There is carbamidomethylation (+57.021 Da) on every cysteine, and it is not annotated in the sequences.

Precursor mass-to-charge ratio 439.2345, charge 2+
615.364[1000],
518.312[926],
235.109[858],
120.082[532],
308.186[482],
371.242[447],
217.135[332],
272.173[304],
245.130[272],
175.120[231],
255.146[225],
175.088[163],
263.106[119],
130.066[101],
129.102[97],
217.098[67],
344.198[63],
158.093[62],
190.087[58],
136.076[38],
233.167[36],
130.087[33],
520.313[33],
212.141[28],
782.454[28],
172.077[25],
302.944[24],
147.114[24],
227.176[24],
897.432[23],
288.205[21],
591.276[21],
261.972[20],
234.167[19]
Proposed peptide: DFPFVPR [0.99]
Modified residues: none
Mass error: +5.8 ppm
Cleavages seen: 5 of 6
Residues whose order the peaks leave open: D1-F2
Ions assigned:
120.08: imm F
158.09: y1-NH3
175.12: y1
217.14: internal-FP-CO
235.11: a2
245.13: internal-FP
255.15: y2-NH3
263.11: b2
272.17: y2
308.19: y5^2
344.20: internal-PFV
371.24: y3
518.31: y4
615.36: y5

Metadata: The biological material was derived from Arabidopsis thaliana. Recorded for this sample: strain: Col-0; genotype: wild type; material: seedlings (cotyledons); treatment: lincomycin; time: 6 days after sowing; extract: soluble protein fraction. Digestion was done with trypsin. Instrument for these spectra: Q Exactive.